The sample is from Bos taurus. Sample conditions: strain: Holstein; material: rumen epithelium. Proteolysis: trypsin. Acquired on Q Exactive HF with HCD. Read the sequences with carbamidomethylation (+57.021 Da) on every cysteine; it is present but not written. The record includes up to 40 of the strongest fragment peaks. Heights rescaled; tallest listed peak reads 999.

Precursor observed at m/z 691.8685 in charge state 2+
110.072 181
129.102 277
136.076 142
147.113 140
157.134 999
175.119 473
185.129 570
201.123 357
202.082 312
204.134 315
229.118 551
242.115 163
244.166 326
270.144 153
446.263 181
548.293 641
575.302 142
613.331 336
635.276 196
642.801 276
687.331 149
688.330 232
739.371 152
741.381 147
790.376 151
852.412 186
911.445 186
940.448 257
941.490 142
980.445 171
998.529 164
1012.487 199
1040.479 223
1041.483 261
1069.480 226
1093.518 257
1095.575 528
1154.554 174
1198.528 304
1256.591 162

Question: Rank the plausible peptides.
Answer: SSLPGSLQGPSQPK
Estimated confidence: secure, 98%

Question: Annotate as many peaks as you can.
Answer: y1-H2O = 129.102, y1 = 147.113, int PGS = 242.115, y2 = 244.166, b3-H2O = 270.144, y11 2+ = 548.293, y6 = 613.331, y7 = 741.381, y9 = 941.490, y10 = 998.529, y11 = 1095.575

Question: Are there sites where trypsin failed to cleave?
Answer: There are none.